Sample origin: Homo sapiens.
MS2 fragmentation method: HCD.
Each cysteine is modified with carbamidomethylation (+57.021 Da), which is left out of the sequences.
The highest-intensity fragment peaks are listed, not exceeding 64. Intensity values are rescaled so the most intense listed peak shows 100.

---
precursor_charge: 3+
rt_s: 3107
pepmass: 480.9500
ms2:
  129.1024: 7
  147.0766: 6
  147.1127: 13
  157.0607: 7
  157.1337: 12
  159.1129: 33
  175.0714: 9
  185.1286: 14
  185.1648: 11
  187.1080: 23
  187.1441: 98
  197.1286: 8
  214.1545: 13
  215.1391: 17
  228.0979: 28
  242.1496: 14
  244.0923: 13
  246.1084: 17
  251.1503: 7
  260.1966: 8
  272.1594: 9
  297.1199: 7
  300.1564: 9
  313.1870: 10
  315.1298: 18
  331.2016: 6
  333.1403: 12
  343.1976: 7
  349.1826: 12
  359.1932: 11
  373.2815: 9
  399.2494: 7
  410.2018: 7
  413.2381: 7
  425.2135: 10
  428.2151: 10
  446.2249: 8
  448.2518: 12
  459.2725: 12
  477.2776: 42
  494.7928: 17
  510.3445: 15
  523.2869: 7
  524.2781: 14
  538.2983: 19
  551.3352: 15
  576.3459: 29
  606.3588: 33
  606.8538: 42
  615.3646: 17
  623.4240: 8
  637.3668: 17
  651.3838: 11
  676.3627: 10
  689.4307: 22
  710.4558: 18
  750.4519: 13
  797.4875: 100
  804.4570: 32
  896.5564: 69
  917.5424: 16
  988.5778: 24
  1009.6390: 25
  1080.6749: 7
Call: VSSSALVSSLHLLK
Assignment confidence: very strong, 99%
Alternatives: none
Modifications: none; Formula: C64H113N17O20; Precursor error: -4.6 ppm; Cleavages seen: 11 of 13; Protein match: Coatomer subunit gamma-1 (COPG1, Q9Y678); Protein's organism: Homo sapiens
Identified fragments:
y1-H2O 129.1024
y1 147.1127
a2 159.1129
b2 187.1080
y3++ 187.1441
int. SSA-H2O 228.0979
int. SSA 246.1084
y2 260.1966
int. SAL 272.1594
int. SSSA 333.1403
int. SSAL 359.1932
y3 373.2815
y7++ 399.2494
int. SSLH 425.2135
y4 510.3445
y5 623.4240
y6 710.4558
y7 797.4875
y8 896.5564
y9 1009.6390
y10 1080.6749